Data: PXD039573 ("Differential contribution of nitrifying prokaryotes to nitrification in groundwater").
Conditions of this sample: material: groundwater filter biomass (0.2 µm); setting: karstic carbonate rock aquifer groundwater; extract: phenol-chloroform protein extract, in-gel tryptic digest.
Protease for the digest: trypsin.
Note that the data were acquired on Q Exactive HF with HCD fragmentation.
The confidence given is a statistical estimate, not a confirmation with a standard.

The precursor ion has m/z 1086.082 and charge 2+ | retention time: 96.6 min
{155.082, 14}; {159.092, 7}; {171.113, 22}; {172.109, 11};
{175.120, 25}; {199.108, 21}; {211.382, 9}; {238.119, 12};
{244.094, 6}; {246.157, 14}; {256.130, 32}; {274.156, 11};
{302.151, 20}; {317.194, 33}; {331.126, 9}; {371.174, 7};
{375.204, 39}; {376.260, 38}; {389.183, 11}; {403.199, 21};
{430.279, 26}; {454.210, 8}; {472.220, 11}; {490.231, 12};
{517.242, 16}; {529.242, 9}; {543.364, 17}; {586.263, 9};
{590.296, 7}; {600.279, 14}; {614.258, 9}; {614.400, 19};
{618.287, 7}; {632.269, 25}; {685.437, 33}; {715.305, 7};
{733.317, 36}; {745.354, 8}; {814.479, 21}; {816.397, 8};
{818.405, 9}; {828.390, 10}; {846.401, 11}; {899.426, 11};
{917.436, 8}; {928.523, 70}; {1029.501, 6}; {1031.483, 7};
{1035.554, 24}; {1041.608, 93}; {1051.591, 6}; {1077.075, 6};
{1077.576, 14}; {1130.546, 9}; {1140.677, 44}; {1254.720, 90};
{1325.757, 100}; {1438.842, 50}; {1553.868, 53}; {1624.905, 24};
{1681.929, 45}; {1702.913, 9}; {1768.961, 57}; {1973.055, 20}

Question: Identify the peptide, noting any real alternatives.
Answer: TPGFSGADLANVINEAALLAAR [99%]

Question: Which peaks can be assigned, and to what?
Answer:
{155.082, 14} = int(PG); {159.092, 7} = ?; {171.113, 22} = a_2; {172.109, 11} = ?;
{175.120, 25} = y_1; {199.108, 21} = b_2; {211.382, 9} = ?; {238.119, 12} = b_3-H2O;
{244.094, 6} = int(NE); {246.157, 14} = y_2; {256.130, 32} = b_3; {274.156, 11} = ?;
{302.151, 20} = int(PGF); {317.194, 33} = y_3; {331.126, 9} = int(SGAD); {371.174, 7} = ?;
{375.204, 39} = a_4; {376.260, 38} = ?; {389.183, 11} = int(PGFS); {403.199, 21} = b_4;
{430.279, 26} = y_4; {454.210, 8} = ?; {472.220, 11} = b_5-H2O; {490.231, 12} = b_5;
{517.242, 16} = int(PGFSGA); {529.242, 9} = b_6-H2O; {543.364, 17} = y_5; {586.263, 9} = ?;
{590.296, 7} = a_7; {600.279, 14} = b_7-H2O; {614.258, 9} = ?; {614.400, 19} = y_6;
{618.287, 7} = b_7; {632.269, 25} = ?; {685.437, 33} = y_7; {715.305, 7} = b_8-H2O;
{733.317, 36} = b_8; {745.354, 8} = ?; {814.479, 21} = y_8; {816.397, 8} = ?;
{818.405, 9} = a_9; {828.390, 10} = b_9-H2O; {846.401, 11} = b_9; {899.426, 11} = b_10-H2O;
{917.436, 8} = b_10; {928.523, 70} = y_9; {1029.501, 6} = ?; {1031.483, 7} = b_11;
{1035.554, 24} = y_21(2+); {1041.608, 93} = y_10; {1051.591, 6} = ?; {1077.075, 6} = precursor-H2O(2+);
{1077.576, 14} = precursor-H2O(2+)+i; {1130.546, 9} = b_12; {1140.677, 44} = y_11; {1254.720, 90} = y_12;
{1325.757, 100} = y_13; {1438.842, 50} = y_14; {1553.868, 53} = y_15; {1624.905, 24} = y_16;
{1681.929, 45} = y_17; {1702.913, 9} = ?; {1768.961, 57} = y_18; {1973.055, 20} = y_20

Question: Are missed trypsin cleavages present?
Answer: No site was missed.

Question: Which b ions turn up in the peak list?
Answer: b2, b3, b4, b5, b7, b8, b9, b10, b11 and b12.